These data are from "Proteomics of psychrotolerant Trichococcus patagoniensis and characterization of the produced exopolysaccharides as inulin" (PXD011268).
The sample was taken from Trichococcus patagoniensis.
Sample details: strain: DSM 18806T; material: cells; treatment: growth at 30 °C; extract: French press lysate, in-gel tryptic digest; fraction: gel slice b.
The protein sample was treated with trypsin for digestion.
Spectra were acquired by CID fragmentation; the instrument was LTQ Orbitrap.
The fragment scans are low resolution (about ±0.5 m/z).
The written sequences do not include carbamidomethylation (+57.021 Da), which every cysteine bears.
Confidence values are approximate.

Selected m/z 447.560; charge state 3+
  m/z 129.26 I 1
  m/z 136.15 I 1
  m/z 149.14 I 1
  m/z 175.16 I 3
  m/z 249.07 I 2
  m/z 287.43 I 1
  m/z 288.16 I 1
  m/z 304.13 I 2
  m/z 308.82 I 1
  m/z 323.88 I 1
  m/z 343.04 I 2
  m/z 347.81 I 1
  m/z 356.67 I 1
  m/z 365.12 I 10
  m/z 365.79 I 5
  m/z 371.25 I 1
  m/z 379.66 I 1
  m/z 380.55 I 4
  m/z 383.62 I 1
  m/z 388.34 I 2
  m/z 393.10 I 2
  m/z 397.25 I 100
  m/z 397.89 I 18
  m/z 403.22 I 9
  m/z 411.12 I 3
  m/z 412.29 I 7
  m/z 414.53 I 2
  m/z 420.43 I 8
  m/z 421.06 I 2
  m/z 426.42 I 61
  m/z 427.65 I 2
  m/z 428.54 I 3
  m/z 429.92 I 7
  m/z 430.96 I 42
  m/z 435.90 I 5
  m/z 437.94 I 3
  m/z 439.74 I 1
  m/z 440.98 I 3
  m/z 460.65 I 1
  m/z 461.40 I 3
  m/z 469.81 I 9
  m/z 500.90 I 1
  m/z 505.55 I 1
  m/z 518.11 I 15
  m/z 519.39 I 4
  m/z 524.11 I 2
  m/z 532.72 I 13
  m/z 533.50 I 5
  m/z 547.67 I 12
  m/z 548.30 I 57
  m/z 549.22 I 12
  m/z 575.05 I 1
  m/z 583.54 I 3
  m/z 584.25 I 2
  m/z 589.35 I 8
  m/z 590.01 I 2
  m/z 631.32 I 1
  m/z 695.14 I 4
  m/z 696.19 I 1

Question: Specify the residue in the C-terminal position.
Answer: Arginine, R.

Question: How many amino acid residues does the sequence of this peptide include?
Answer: Its length is 10 residues.

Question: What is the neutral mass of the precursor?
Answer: (m/z − 1.00728) × 3 = 1339.658 Da.

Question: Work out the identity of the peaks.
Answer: y1 +R (175.16), y2 +E (304.13), y3 +V (403.22), y4 +D (518.11), y6²⁺ +M[+15.9949]K (397.25), y8²⁺ +RD (532.72), y9²⁺ +L (589.35), b4 (548.30), b6²⁺ +M[+15.9949]K (412.29), b7²⁺ +D (469.81), b8²⁺ +V (519.39), a2 (249.07), b4 13C (549.22)

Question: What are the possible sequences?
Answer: YLRDM[+15.9949]KDVER (prob. 99%)

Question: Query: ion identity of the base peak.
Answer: That peak, m/z 397.25, is y6²⁺: the last 6 residues (MKDVER), charge 2+.

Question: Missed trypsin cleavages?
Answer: Yes; the enzyme missed 2, after R3 and K6.